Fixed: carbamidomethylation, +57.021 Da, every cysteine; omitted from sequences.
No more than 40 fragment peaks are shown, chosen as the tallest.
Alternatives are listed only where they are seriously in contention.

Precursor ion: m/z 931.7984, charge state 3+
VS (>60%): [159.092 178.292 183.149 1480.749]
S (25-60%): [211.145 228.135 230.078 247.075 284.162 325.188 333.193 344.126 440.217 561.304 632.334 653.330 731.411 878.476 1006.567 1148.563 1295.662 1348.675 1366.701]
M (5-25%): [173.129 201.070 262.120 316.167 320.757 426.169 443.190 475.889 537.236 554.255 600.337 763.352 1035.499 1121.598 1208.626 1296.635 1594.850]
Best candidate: MDPLNDNVTSLLNASSDKFVADLWK, 99%
Elemental formula: C123H193N31O41S
Precursor mass error: +1.5 ppm
Share of listed intensity explained: 70%
Measured neutral mass: 2792.373 Da
Fragment assignments:
* 183.149 = internal PL-CO
* 159.092 = imm(W)
* 1480.749 = y_13
* 878.476 = y_7
* 230.078 = internal ND
* 333.193 = y_2
* 731.411 = y_6
* 344.126 = b_3
* 1295.662 = y_11
* 1006.567 = y_8
* 211.145 = internal PL
* 247.075 = b_2
* 325.188 = internal PLN
* 440.217 = internal DPLN
* 1366.701 = y_12
* 228.135 = internal LN
* 632.334 = y_5
* 1348.675 = y_12-H2O
* 561.304 = y_4
* 1208.626 = y_10
* 443.190 = internal NDNV
* 1296.635 = b_12-NH3
* 1121.598 = y_9
* 554.255 = internal PLNDN
* 316.167 = y_2-NH3

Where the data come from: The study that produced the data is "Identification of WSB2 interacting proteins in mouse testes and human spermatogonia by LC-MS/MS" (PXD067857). Species listed for the study: Homo sapiens and Mus musculus. Digestion of the proteins employed trypsin. The mass spectrometer was Orbitrap Fusion Lumos. Fragment m/z values are singly charged equivalents where a charge could be assigned, and as recorded otherwise.